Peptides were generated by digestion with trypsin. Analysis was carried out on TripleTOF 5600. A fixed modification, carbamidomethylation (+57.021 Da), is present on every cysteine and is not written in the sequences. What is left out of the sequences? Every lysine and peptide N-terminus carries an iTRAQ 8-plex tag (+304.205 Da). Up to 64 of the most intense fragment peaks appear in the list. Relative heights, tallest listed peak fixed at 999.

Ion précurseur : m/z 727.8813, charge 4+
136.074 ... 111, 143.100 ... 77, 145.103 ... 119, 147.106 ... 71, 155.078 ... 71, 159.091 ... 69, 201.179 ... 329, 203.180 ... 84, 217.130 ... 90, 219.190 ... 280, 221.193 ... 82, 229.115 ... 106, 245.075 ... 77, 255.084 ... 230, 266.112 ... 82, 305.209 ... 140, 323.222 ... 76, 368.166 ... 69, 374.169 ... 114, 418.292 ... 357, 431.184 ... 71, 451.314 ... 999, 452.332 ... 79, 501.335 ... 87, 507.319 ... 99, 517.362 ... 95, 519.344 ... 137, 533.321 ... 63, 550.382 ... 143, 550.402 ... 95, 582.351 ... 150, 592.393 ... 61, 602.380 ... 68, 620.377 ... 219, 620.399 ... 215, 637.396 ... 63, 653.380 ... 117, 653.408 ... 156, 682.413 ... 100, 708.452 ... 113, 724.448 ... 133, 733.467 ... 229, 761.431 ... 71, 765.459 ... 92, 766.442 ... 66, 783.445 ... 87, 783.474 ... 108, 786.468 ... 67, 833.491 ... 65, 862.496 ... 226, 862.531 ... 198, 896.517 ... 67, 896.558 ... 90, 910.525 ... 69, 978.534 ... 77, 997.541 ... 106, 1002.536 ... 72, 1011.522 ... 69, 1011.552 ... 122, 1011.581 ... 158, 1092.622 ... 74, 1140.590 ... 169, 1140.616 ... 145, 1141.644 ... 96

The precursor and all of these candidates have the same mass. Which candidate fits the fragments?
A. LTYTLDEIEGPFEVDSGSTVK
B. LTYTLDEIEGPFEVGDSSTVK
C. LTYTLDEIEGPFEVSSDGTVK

The answer is C.

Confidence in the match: 99%
Matched peaks:
y1+ +K: 451.31
y2+ +V: 550.38
y4+ +GT: 708.45
y6+ +SD: 910.53
y7+ +S: 997.54
b1+ +L: 418.29
b2+ +T: 519.34
b3+ +Y: 682.41
b4+ +T: 783.45
b5+ +L: 896.52
b6+ +D: 1011.58
b7+ +E: 1140.62
b2-H2O+: 501.34
b4-H2O+: 765.46
int(PFE): 374.17
imm. Y: 136.07
intact tag: 305.21